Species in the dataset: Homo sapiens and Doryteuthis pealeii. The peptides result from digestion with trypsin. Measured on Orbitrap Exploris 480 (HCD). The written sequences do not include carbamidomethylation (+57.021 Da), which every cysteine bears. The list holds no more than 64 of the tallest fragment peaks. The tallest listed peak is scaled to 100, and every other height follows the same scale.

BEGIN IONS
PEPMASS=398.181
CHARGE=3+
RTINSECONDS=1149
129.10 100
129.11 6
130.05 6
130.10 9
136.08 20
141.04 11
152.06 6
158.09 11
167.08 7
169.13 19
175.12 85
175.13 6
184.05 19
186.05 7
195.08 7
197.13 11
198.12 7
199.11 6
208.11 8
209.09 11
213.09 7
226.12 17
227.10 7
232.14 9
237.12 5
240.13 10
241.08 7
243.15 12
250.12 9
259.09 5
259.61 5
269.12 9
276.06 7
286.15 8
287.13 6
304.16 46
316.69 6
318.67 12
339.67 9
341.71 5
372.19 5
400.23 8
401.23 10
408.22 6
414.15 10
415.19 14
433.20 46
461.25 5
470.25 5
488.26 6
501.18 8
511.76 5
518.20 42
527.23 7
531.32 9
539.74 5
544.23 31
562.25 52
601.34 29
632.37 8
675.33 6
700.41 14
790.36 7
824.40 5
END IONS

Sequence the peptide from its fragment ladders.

Precursor m/z = 398.181, charge = 3+, neutral mass = 1191.521 Da.

y series | from C-terminus | start H2O + H+ (19.018):
y1 175.12: +156.10 = R
y2 304.16: +129.04 = E
y3 433.20: +129.04 = E
y4 562.25: +129.05 = E
y5 675.33: +113.08 = L/I
y6 790.36: +115.03 = D
Remainder from the last y ion to MH+: 402.17 = a gap that this step does not resolve

We read the b series from the N-terminus, starting from a proton (1.007):
b2 243.15: +242.14 = possibly E + L/I, or K + N
b4 518.20: +275.05 = possibly C(+57.02) + D

Across the two ladders, b 243.15 to the complement of y 790.36: 160.03 = C(+57.02)

Reading, N- to C-terminus: [242.14]CDLEEER (unresolved stretches are given as masses). Each L may be isoleucine.

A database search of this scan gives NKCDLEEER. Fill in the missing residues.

242.14: NK, 242.138 by calculation
Total: 1191.519 Da calculated, 1191.521 Da from the precursor.

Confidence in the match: 0.99
Annotated peaks: 158.09 = y1-NH3 | 175.12 = y1 | 226.12 = b2-NH3 | 241.08 = int EE-H2O | 243.15 = b2 | 259.09 = int EE | 259.61 = b4(2+) | 276.06 = int CD | 286.15 = y2-H2O | 287.13 = y2-NH3 | 304.16 = y2 | 415.19 = y3-H2O | 433.20 = y3 | 501.18 = b4-NH3 | 518.20 = b4 | 539.74 = y8(2+) | 544.23 = y4-H2O | 562.25 = y4 | 675.33 = y5 | 790.36 = y6